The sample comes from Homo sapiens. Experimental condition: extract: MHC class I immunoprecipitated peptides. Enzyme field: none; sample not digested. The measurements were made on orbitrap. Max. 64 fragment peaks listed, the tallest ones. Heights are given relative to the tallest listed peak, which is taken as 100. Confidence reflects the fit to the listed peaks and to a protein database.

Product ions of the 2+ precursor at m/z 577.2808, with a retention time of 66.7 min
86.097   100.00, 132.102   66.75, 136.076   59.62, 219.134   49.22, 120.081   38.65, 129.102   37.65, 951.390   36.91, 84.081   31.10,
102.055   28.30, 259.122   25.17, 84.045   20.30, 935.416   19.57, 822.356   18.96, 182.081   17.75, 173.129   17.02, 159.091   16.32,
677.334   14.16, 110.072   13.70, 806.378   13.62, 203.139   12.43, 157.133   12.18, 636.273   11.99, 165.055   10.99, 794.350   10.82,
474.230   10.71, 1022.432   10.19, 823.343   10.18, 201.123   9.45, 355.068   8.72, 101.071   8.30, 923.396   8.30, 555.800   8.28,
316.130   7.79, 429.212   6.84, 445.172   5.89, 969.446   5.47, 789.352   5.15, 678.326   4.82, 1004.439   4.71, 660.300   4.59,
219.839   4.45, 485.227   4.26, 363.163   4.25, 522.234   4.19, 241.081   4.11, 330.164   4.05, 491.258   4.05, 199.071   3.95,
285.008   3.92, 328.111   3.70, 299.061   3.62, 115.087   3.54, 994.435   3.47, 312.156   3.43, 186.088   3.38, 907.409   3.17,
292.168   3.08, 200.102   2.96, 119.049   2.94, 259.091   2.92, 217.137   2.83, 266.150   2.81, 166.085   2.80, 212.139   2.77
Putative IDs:
  KYAQWEESL | 99%
PTMs: none
Molecular formula: C53H76N12O17
Mass error: +1.7 ppm
Matched intensity: 58%
Cleavages seen: 6 of 8
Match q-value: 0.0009
Protein's organism: Homo sapiens
Order not shown by the fragments: K1-Y2, A3-Q4
Assigned peaks: 132.102 [y1 +L], 219.134 [y2 +S], 292.168 [b2 +KY], 491.258 [b4 +AQ], 677.334 [b5 +W], 806.378 [b6 +E], 935.416 [b7 +E], 1022.432 [b8 +S], 201.123 [y2-H2O], 330.164 [y3-H2O], 474.230 [b4-NH3], 660.300 [b5-NH3], 789.352 [b6-NH3], 1004.439 [b8-H2O], 200.102 [AQ internal], 241.081 [EE-H2O internal], 259.091 [EE internal], 316.130 [WE internal], 363.163 [YAQ internal], 445.172 [WEE internal], 84.045 [E-H2O immonium], 84.081 [K-NH3 immonium], 86.097 [L/I immonium], 101.071 [Q immonium], 102.055 [E immonium], 136.076 [Y immonium], 159.091 [W immonium]